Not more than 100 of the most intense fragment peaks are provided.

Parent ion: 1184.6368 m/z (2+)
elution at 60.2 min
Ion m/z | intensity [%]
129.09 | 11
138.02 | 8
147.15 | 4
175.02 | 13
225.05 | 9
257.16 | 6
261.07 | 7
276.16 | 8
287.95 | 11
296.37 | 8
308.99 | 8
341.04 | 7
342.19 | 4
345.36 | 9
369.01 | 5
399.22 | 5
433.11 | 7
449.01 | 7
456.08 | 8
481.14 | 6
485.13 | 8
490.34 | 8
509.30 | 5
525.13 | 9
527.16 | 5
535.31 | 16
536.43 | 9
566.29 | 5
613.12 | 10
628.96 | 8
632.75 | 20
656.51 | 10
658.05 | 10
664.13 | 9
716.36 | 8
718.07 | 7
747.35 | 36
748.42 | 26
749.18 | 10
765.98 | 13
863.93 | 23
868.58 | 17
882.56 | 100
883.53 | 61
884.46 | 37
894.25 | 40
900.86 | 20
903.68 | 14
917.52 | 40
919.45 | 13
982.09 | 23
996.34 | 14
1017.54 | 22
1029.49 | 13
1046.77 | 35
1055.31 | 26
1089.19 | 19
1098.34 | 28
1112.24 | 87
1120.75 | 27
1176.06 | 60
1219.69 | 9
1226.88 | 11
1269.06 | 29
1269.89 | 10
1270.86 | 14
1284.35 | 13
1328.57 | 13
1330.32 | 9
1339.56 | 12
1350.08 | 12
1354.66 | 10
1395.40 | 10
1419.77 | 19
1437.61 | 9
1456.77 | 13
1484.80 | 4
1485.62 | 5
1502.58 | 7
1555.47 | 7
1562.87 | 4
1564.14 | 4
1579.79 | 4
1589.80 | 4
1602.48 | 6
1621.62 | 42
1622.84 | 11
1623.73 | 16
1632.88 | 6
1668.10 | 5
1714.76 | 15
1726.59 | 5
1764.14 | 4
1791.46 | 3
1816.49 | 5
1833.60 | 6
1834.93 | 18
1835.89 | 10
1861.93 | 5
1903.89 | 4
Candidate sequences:
* RELQELVQYPVEHPDKFLK (0.99)
PTMs: none | Calculated monoisotopic mass: 2367.2587 Da | Error: +0.2 ppm | Cleavages seen: 10 of 18 | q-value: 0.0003 | Precursor neutral mass: 2367.259 Da
Assigned peaks: 129.09 a1 or y1-H2O, 147.15 y1, 399.22 b3, 509.30 b4-H2O, 527.16 b4, 535.31 y4, 628.96 b10++, 656.51 b5, 747.35 y6, 868.58 b7, 917.52 b15++, 996.34 b8, 1176.06 prec-H2O++, 1354.66 y11-H2O, 1484.80 b12, 1621.62 b13

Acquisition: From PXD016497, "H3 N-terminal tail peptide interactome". The analysed material came from Xenopus laevis. The study asks why the histone variant H3.3, and in particular its serine 31, is required for Xenopus gastrulation. Biotinylated H3.3 N-terminal tail peptides (wild type, S31A, phospho-mimic S31D) were used as baits in pull-downs from interphase or mitotic Xenopus egg extracts to identify proteins attracted or repelled by the S31 change. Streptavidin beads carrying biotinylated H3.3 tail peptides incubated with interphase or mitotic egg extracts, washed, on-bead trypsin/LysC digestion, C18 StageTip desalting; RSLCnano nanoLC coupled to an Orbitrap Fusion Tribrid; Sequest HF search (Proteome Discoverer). Sample conditions: material: egg extract; extract: biotinylated H3.3 N-terminal tail peptide pull-down, streptavidin beads. The digestion used trypsin. The spectra were recorded with HCD fragmentation. Low-resolution MS/MS; allow 0.5 m/z on fragment masses.